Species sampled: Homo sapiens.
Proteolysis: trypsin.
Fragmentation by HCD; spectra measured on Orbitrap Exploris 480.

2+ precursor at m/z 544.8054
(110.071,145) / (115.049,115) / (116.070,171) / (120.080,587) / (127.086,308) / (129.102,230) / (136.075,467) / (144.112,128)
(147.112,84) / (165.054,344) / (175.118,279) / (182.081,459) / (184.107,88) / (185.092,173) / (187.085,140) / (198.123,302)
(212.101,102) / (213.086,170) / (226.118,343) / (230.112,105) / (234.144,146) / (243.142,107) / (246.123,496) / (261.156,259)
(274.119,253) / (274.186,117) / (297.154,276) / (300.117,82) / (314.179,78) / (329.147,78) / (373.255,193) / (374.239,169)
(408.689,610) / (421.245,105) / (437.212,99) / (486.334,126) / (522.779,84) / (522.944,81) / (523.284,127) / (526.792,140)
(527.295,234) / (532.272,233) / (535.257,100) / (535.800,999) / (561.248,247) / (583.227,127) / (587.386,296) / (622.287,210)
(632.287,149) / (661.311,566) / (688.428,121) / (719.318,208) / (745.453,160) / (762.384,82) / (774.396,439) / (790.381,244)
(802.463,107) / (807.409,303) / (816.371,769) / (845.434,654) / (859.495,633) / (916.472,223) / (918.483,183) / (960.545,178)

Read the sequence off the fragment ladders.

Charge 2+ and m/z 544.8054 put the neutral mass of the precursor at 1087.596 Da.

y series | from C-terminus | start H2O + H+ (19.018):
y1 175.118: +156.100 = R
y2 274.186: +99.068 = V
y3 373.255: +99.069 = V
y4 486.334: +113.079 = L/I
y5 587.386: +101.052 = T
y6 688.428: +101.042 = T
y7 745.453: +57.025 = G
y8 802.463: +57.010 = G
y9 859.495: +57.032 = G
y10 960.545: +101.050 = T
Last y -> MH+ (whole peptide): 128.06 = Q

The matched peptide is QTGGGTTLVVR, calculated mass 1087.599 Da. The mass differences alone cannot distinguish L from I.

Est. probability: 0.99
Identified fragments: 175.118: y(1)+, 212.101: b(2)-H2O+, 213.086: b(2)-NH3+, 230.112: b(2)+, 274.186: y(2)+, 373.255: y(3)+, 421.245: y(9)-H2O++, 486.334: y(4)+, 535.800: precursor-H2O++, 587.386: y(5)+, 688.428: y(6)+, 745.453: y(7)+, 802.463: y(8)+, 859.495: y(9)+, 960.545: y(10)+